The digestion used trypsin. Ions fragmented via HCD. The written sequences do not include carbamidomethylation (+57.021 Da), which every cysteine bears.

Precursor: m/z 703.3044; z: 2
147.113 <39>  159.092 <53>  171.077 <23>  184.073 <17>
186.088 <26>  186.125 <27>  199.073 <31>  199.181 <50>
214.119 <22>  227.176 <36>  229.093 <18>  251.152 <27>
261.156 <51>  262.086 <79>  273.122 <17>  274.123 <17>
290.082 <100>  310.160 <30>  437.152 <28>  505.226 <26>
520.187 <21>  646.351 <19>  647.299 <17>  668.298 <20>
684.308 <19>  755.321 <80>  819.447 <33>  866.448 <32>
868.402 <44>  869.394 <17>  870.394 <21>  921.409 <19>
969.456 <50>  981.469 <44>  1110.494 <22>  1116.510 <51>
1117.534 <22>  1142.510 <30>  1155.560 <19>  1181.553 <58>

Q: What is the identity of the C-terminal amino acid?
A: K, lysine.

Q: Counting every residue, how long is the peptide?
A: 11 residues.

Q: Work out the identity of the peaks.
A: y1 147.113, y2 261.156, y4 505.226, y5 668.298, y6 755.321, y7 868.402, y8 969.456, y9 1116.510, b2 290.082, b3 437.152, b4-H2O 520.187, a2 262.086

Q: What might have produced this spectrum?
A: CEFTISYDENK, probability 99%

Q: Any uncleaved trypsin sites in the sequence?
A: Zero missed sites.

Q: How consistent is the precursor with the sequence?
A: Error +5.3 ppm vs. calculated m/z 703.3006.

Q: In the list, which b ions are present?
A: b2 and b3.